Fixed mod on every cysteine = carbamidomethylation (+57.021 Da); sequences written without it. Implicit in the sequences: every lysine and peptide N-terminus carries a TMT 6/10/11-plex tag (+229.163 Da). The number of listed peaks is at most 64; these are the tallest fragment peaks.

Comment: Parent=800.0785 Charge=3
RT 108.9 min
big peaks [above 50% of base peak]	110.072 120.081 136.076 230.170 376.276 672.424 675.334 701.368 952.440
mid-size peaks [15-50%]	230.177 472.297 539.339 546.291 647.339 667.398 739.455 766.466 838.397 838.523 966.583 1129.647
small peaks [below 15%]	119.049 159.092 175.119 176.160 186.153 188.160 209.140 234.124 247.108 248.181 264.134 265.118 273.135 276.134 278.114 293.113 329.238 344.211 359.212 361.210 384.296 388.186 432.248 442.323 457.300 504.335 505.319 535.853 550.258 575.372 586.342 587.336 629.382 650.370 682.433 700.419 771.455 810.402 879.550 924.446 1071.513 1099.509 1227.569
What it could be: {"MANEYNFQYELVQYK": "99%"}
Molecular formula: C105[13C]8H166N22[15N]2O31S
Calculated mass: 2397.2081 Da
Precursor error: +2.3 ppm
Protein match: UDP-glucose:glycoprotein glucosyltransferase 1 (UGGT1, Q9NYU2)
Organism: Homo sapiens
Peptide ends: one end was not made by the enzyme
Residues whose order the peaks leave open: Y9-E10
Annotated peaks: 120.08 -> Imm-F; 136.08 -> Imm-Y; 230.17 -> cleaved tag; 265.12 -> int EY-CO; 276.13 -> int FQ; 278.11 -> int YN; 293.11 -> int EY; 361.21 -> b1; 376.28 -> y1; 432.25 -> b2; 539.34 -> y2; 546.29 -> b3; 647.34 -> a4; 667.40 -> y3; 675.33 -> b4; 766.47 -> y4; 810.40 -> a5; 838.40 -> b5; 879.55 -> y5; 924.45 -> a6; 952.44 -> b6; 1071.51 -> a7; 1099.51 -> b7; 1227.57 -> b8

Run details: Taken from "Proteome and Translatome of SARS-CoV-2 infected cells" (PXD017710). The sample originates from Homo sapiens. Sample details: run type: fraction series; material: cells; fraction: 5. Digestion: trypsin. Spectra were recorded on Q Exactive HF using HCD fragmentation.